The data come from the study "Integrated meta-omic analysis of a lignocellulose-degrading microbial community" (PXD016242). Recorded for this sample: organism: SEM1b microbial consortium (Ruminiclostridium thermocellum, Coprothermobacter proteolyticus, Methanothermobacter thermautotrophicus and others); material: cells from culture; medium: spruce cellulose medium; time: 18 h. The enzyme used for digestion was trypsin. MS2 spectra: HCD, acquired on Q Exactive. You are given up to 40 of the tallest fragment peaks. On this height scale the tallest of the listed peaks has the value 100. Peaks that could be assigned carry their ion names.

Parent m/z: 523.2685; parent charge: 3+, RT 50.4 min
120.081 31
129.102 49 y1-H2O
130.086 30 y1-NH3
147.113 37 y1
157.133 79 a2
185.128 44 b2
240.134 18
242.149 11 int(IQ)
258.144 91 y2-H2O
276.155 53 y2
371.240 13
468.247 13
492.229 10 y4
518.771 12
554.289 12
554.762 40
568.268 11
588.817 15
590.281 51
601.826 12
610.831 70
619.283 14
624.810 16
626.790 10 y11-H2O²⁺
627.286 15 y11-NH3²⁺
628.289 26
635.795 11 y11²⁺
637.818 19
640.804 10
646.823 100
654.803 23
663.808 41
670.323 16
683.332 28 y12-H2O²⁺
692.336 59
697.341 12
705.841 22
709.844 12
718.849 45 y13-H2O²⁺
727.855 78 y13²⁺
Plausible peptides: {"LAIQEVISALTDEK plus a calcium ion in place of two protons (+37.947 Da), site not determined": "90%"}
Source protein: Acetate kinase (ackA, O52594)
Position in protein: 62-75
Species: Acetivibrio thermocellus